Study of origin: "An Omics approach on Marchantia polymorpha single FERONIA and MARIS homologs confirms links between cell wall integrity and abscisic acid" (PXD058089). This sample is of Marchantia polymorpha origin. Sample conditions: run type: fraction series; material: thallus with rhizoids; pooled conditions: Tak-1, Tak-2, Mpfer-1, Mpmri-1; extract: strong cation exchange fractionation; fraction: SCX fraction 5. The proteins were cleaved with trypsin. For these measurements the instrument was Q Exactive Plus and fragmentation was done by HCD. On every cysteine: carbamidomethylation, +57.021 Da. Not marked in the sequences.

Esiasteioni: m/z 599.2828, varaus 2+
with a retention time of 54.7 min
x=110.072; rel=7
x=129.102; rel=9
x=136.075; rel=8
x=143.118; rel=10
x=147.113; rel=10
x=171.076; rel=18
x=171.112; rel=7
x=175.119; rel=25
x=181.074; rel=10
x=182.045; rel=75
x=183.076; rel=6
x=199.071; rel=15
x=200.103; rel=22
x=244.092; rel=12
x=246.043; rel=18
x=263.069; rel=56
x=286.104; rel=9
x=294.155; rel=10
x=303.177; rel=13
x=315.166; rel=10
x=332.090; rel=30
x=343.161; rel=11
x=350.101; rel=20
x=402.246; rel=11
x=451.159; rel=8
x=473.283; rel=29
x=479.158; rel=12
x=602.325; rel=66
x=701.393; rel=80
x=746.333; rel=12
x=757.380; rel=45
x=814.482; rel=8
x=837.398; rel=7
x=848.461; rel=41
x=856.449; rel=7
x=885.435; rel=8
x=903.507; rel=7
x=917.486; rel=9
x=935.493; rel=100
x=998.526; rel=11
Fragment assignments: y1 +R (175.119) | y2 +Q (303.177) | y3 +V (402.246) | y4 +A (473.283) | y5 +E (602.325) | y6 +V (701.393) | y7 +F (848.461) | y8 +S (935.493) | b2 +DM[Oxidation] (263.069) | b3 +S (350.101) | y8-H2O (917.486) | b2-CH4SO (199.071) | b3-CH4SO (286.104) | b3-H2O (332.090) | b4-H2O (479.158) | internal AV-CO (143.118) | internal AV (171.112)
Best hit: DM[Oxidation]SFVEAVQR
Match confidence: confident, 99%
Modified residues: oxidation on M2; Theoretical neutral mass: 1196.5496 Da; Mass error: +1.2 ppm; Share of listed intensity explained: 61%; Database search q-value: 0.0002; Measured neutral mass: 1196.551 Da; Order not fixed by the main ion series: D1-M2
Probably mixed in: AGDVVPELGADR (2+), giving b3 (244.092) | b4 (343.161) | y7 (757.380) | y8 (856.449)